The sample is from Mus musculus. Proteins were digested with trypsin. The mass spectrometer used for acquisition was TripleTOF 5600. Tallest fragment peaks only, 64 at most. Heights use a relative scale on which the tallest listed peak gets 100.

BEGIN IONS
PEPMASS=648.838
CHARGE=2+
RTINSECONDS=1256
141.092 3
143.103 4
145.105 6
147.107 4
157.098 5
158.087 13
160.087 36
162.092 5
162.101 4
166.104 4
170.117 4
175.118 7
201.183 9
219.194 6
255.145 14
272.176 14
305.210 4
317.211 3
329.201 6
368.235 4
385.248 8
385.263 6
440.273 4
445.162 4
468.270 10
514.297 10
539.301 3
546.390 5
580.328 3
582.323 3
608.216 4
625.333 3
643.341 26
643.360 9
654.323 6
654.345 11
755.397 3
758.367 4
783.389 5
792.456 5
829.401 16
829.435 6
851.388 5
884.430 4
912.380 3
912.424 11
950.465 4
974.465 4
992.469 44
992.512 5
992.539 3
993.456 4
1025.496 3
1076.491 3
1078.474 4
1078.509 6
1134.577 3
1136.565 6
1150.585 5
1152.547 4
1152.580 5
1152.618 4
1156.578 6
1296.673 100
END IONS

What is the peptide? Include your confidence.
[iTRAQ8plex]-YADEEIPR (99%)

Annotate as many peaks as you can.
y1 at 175.118; y2-NH3 at 255.145; y2 at 272.176; cleaved tag at 305.210; y3-NH3 at 368.235; y3 at 385.263; a1 at 440.273; b1 at 468.270; y4 at 514.297; y5-H2O at 625.333; y5 at 643.341; b3 at 654.345; y6 at 758.367; b4 at 783.389; y7 at 829.401; a5 at 884.430; b5 at 912.424; b6 at 1025.496; p at 1296.673

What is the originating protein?
Filamin-B (Flnb, Q80X90), residues 1497 to 1504.

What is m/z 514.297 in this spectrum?
The peak at m/z 514.297 is assigned to y4, which represents the last 4 residues (EIPR), charge 1+.

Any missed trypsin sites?
No.

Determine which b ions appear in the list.
b1, b3, b4, b5 and b6.